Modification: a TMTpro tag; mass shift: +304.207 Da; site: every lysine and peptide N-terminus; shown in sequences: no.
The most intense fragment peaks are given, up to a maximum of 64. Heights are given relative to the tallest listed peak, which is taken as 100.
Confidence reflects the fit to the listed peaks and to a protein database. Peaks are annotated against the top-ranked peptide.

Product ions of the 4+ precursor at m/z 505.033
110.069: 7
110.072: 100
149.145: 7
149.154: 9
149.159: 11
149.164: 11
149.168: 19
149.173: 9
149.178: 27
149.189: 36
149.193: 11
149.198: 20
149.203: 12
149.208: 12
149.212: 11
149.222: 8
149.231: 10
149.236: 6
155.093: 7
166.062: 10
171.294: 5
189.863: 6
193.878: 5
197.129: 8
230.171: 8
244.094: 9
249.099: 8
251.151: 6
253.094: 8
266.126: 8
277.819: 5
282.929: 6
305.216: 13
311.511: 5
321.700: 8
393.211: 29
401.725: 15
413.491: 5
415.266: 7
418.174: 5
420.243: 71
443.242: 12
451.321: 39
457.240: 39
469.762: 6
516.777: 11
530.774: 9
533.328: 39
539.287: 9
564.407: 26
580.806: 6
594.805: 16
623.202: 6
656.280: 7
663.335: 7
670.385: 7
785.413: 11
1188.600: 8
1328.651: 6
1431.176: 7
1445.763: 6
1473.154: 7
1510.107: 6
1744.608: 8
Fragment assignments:
451.321 → y1 +K
564.407 → y2 +L
415.266 → y4²⁺ +HQ
420.243 → b1 +D
533.328 → b2 +L
670.385 → b3 +H
785.413 → b4 +D
393.211 → b4²⁺
457.240 → b5²⁺ +Q
530.774 → b6²⁺ +F
1188.600 → b7 +Q
594.805 → b7²⁺
663.335 → b8²⁺ +H
244.094 → internal DQ
251.151 → internal LH
253.094 → internal HD
266.126 → internal QH
110.072 → H immonium
305.216 → intact tag
Proposed peptides:
* DLHDQFQHQLK (confident)
PTMs: only the fixed ones
Formula: C78[13C]14H143N21[15N]4O25
Matched intensity: 51%
Backbone bonds with an ion: 10 of 10
Protein match: Vacuolar protein sorting-associated protein 11 homolog (Vps11, Q91W86)
Protein positions: 879-889
Species: Mus musculus
Measured neutral mass: 2016.103 Da
Order taken from the database: none

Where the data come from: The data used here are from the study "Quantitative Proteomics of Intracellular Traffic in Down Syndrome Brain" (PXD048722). The sample analysed here came from Mus musculus. Experimental condition: strain: Ts65Dn x B6C3F1 offspring; material: cerebral cortex synaptic fraction; extract: Triton-insoluble synaptic fraction. Proteins were subjected to digestion with trypsin. Acquisition instrument: Orbitrap Fusion.